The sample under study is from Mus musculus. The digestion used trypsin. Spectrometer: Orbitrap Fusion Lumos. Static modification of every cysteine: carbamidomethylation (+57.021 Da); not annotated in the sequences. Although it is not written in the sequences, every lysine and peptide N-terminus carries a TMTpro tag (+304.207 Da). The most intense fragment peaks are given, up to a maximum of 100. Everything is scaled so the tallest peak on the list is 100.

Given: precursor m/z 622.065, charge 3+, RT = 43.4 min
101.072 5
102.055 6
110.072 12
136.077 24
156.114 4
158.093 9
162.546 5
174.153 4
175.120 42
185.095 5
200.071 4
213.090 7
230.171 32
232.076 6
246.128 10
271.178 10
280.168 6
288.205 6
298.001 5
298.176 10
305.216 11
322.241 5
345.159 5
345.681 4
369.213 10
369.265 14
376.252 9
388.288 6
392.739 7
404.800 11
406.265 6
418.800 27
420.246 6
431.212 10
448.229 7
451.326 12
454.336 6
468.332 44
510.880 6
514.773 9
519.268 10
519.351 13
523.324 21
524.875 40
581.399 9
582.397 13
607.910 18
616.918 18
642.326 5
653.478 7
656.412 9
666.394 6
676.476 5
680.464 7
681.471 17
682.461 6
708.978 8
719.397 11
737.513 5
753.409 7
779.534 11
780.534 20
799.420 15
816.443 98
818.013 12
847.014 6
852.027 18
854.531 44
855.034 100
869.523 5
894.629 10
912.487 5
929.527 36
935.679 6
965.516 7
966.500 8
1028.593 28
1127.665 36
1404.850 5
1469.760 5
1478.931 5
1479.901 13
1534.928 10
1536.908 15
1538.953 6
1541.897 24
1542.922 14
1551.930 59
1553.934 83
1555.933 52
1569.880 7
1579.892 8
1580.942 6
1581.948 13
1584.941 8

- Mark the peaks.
  175.120 y1 +R | 288.205 y2 +L | 448.229 y3 +C | 519.268 y4 +A | 719.397 y6 +SL | 816.443 y7 +P | 929.527 y8 +L | 1028.593 y9 +V | 1127.665 y10 +V | 737.513 b1 +K | 369.265 b1²⁺ | 418.800 b2²⁺ +V | 468.332 b3²⁺ +V | 524.875 b4²⁺ +L | 616.918 b6²⁺ +PS | 708.978 b8²⁺ +LA | 158.093 y1-NH3 | 271.178 y2-NH3 | 431.212 y3-NH3 | 799.420 y7-NH3 | 912.487 y8-NH3 | 607.910 b6-H2O²⁺ | 280.168 int(LPS-H2O) | 298.176 int(LPS) | 345.159 int(LAC) | 369.213 int(PSLA) | 642.326 int(PSLACL) | 305.216 intact tag

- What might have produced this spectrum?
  {"KVVLPSLACLR": "99%"}

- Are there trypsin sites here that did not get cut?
  Total missed: 1 (after K1).

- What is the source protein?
  1-phosphatidylinositol 4,5-bisphosphate phosphodiesterase beta-1 (Plcb1, Q9Z1B3), residues 736 to 746; the same sequence is also encoded elsewhere (other genes: 1).

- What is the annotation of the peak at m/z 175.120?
  That's y1 at m/z 175.120, in other words the last residue (R), charge 1+.